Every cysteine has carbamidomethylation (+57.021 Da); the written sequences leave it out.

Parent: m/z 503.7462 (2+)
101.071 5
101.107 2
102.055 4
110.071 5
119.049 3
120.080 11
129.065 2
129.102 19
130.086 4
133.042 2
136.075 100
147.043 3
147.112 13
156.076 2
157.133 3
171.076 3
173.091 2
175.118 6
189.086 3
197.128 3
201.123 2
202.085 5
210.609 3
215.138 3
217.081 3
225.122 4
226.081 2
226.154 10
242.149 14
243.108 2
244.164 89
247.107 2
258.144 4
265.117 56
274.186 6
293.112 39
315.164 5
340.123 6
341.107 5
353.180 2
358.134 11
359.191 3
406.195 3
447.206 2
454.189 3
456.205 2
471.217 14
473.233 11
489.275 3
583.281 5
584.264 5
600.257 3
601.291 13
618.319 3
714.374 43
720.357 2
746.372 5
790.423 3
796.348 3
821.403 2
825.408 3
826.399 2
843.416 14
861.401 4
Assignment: YEIQNDPK [confident, 99%]
Calculated monoisotopic mass: 1005.4767 Da | Error: +1.1 ppm | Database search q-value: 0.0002 | Protein: 14-3-3-like protein (LOC116304787, A0A6P8IWK4) | Position in protein: 185-192 | Neutral mass: 1005.478 Da | Termini: one end was not made by the enzyme | Stretches of unproven order: none
Annotation: {"101.071": "Q immonium", "101.107": "K immonium", "102.055": "E immonium", "129.102": "y(1)-H2O+", "130.086": "y(1)-NH3+", "136.075": "Y immonium", "147.112": "y(1)+", "226.154": "y(2)-H2O+", "242.149": "internal IQ", "243.108": "internal QN", "244.164": "y(2)+", "265.117": "a(2)+", "293.112": "b(2)+", "358.134": "internal QND", "359.191": "y(3)+", "406.195": "b(3)+", "456.205": "y(4)-NH3+", "471.217": "internal IQND", "473.233": "y(4)+", "583.281": "y(5)-H2O+", "584.264": "y(5)-NH3+", "601.291": "y(5)+", "714.374": "y(6)+", "825.408": "y(7)-H2O+", "843.416": "y(7)+"}

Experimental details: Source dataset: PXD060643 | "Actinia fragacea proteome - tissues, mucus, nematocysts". Material from Actinia fragacea was analysed. Sample conditions: extract: SDT buffer protein extract, trypsin digest. Protease used: trypsin. Measurements were performed with Q Exactive HF as the instrument.